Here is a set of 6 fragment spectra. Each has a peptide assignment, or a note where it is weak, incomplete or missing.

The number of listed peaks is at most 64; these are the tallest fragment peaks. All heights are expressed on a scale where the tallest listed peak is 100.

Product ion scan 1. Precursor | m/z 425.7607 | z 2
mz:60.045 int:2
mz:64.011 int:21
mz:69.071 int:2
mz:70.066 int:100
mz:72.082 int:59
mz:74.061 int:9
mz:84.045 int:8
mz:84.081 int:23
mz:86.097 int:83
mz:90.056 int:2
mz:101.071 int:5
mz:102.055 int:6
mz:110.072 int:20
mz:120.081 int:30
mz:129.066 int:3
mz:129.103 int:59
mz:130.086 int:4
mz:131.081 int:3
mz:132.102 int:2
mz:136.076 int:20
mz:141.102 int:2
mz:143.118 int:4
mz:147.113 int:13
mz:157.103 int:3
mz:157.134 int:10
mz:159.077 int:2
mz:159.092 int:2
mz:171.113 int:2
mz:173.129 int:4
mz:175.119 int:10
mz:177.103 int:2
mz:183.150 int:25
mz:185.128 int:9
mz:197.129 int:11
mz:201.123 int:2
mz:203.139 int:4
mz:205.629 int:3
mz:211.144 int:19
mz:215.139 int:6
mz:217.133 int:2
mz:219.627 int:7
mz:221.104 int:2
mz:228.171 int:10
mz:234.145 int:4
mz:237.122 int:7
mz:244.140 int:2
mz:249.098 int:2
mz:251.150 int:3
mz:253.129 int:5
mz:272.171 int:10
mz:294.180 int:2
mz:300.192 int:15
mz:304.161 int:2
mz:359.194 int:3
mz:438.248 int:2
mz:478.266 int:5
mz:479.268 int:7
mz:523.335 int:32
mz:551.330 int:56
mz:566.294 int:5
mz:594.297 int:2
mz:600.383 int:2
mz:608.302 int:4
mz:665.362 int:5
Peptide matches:
- RSPPIPLA (0.55)
Peak labels: imm. S (60.045) | imm. P (70.066) | imm. L/I (86.097) | y1 (90.056) | y2-H2O (185.128) | y2 (203.139) | b4^2 (219.627) | b2 (244.140) | y3 (300.192) | b4 (438.248) | a5 (523.335) | b5 (551.330)

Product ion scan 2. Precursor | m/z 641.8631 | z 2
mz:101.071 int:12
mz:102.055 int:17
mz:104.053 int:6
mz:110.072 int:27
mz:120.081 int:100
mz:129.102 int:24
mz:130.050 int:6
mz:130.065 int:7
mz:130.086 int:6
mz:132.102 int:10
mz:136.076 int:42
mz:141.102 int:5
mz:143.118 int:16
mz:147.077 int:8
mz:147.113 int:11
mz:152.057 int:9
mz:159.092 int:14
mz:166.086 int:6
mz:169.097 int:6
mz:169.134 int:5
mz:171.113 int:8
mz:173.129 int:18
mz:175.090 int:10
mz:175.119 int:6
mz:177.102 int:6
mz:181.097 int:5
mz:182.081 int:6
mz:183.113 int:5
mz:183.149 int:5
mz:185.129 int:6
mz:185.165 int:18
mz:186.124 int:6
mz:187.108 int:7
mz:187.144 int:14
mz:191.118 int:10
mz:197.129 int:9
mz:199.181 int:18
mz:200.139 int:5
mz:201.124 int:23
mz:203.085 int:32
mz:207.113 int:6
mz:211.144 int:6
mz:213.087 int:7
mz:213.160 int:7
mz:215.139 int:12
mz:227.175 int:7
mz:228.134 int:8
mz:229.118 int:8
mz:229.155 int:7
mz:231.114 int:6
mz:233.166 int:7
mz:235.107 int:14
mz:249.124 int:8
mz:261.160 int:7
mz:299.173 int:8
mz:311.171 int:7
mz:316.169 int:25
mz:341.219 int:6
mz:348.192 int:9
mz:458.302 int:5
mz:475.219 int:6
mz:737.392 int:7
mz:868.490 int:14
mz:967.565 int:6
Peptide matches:
- MALVGLGVSHSVL (0.70)
Peak labels: imm. M (104.053) | imm. H (110.072) | y1 (132.102) | a2 (175.090) | b2 (203.085) | y2-H2O (213.160) | b3 (316.169) | y9 (868.490) | y10 (967.565)

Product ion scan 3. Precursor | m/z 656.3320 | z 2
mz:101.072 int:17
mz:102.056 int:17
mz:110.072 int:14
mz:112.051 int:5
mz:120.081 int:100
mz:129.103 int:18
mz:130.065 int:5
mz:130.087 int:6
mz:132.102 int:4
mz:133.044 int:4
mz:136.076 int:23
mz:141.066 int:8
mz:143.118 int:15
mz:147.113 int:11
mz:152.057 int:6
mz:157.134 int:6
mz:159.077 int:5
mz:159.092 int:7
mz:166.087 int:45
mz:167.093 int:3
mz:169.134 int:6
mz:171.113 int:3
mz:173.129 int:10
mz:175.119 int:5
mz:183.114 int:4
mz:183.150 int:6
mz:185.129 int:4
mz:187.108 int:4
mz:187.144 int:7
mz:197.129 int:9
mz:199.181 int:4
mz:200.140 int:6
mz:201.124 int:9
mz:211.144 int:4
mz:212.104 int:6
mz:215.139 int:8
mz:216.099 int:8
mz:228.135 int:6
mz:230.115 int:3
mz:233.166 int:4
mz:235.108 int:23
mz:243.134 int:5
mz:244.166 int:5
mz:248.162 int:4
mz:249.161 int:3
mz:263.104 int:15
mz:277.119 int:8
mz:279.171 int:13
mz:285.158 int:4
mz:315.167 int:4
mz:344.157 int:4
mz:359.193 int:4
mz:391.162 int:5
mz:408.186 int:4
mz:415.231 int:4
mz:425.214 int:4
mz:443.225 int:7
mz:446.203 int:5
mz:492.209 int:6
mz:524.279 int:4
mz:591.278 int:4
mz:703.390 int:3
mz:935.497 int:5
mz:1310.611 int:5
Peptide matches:
- GTQGVVTNFEIF (0.80)
Peak labels: imm. Q (101.072) | imm. E (102.056) | imm. F (120.081) | b2-H2O (141.066) | b2 (159.077) | y1 (166.087) | y2 (279.171) | internal-QGV (285.158) | internal-VTN (315.167) | b4 (344.157) | internal-NFE (391.162) | a5 (415.231) | b5-H2O (425.214) | b5 (443.225) | internal-TNFE (492.209) | b6-H2O (524.279)

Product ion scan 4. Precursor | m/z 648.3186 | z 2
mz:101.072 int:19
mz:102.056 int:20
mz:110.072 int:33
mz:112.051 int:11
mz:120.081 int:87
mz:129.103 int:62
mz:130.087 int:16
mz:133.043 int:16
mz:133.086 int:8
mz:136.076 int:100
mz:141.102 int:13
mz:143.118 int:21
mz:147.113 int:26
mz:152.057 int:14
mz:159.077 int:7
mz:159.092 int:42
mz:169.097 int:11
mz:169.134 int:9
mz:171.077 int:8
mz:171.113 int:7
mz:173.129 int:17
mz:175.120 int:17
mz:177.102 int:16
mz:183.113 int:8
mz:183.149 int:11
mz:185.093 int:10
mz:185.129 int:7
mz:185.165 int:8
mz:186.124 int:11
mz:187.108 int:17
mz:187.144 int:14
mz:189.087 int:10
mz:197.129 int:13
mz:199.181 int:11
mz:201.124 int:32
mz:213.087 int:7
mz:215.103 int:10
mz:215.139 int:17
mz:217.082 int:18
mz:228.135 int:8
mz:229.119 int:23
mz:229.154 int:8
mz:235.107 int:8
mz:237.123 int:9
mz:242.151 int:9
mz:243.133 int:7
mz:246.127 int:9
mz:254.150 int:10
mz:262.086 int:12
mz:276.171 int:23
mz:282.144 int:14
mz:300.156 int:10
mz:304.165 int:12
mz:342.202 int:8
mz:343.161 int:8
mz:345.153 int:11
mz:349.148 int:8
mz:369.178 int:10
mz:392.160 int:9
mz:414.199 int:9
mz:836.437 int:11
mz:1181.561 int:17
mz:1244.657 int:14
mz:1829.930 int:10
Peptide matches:
- VENAYILTC(cam)NV (0.60)
Peak labels: imm. E (102.056) | imm. C(cam) (133.043) | imm. Y (136.076) | a2 (201.124) | y2-NH3 (215.103) | b2 (229.119) | b3 (343.161) | y3 (392.160) | b4 (414.199)

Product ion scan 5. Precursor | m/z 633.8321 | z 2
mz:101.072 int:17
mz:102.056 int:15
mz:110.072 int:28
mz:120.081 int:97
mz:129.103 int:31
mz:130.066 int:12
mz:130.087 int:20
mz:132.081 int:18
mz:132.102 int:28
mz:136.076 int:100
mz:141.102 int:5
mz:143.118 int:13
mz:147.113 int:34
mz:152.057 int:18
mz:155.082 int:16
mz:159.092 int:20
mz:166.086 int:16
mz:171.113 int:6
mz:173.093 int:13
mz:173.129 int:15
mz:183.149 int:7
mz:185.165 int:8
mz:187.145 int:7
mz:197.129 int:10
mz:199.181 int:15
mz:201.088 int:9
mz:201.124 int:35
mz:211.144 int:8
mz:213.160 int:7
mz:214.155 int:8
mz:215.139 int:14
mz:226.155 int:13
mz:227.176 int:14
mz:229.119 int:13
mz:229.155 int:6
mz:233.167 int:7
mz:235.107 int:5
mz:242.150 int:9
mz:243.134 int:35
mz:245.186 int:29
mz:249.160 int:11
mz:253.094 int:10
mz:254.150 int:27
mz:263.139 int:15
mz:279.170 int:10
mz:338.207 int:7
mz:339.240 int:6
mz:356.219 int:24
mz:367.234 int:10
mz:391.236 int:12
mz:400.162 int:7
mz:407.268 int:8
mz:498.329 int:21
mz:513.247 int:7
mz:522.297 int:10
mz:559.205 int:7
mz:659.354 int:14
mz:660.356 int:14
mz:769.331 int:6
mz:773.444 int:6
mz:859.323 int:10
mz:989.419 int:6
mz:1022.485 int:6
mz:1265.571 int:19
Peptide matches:
- AEDDQPLPGVLL (0.80)
Peak labels: imm. Q (101.072) | imm. E (102.056) | y1 (132.102) | a2 (173.093) | b2 (201.088) | y2-H2O (227.176) | y2 (245.186) | y5 (498.329) | b5 (559.205) | b7 (769.331) | b10 (1022.485)

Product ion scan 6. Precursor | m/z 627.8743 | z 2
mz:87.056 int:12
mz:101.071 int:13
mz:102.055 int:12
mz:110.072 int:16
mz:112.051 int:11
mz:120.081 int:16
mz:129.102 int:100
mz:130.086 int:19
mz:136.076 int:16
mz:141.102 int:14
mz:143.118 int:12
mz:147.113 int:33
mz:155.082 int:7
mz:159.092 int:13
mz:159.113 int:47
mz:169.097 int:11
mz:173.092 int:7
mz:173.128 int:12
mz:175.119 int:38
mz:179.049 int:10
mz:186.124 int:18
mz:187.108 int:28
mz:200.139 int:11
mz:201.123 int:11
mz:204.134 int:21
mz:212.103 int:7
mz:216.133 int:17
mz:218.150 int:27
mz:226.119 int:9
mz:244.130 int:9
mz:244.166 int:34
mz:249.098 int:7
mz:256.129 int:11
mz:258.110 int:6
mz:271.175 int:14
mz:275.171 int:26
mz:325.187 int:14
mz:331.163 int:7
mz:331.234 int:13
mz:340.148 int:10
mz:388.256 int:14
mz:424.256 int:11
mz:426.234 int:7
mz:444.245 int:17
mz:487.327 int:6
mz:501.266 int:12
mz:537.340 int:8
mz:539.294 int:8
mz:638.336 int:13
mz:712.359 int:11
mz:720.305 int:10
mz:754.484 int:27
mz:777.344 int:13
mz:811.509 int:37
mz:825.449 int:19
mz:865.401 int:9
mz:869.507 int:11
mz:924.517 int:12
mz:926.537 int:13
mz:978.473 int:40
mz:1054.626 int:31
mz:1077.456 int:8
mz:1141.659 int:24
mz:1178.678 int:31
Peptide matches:
- LSKD(cam)PNIVIAK (0.20)
- LSK(cam)DPNIVIAK (0.15)
Same sequence; the site is what is uncertain.
Peak labels for the first candidate: imm. N (87.056) | y1-H2O (129.102) | y1-NH3 (130.086) | y1 (147.113) | a2 (173.128) | y2-H2O (200.139) | b2 (201.123) | y2 (218.150) | internal-PNI (325.187) | y3 (331.234) | internal-PNIV (424.256) | b4 (501.266) | internal-PNIVI (537.340) | b6 (712.359) | y7 (754.484) | b7 (825.449) | b8 (924.517) | y8 (926.537) | y9 (1054.626) | y10 (1141.659)

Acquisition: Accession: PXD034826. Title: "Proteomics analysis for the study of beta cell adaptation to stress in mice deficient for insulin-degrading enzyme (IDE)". Species: Mus musculus. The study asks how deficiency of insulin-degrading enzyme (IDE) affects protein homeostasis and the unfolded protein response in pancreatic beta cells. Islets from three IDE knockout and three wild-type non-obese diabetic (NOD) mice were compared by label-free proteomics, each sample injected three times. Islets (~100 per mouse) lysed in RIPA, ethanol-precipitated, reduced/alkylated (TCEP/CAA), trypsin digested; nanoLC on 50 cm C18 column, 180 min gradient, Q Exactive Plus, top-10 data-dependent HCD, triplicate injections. Digested with trypsin. Note that fragments of known charge are reported as if singly charged.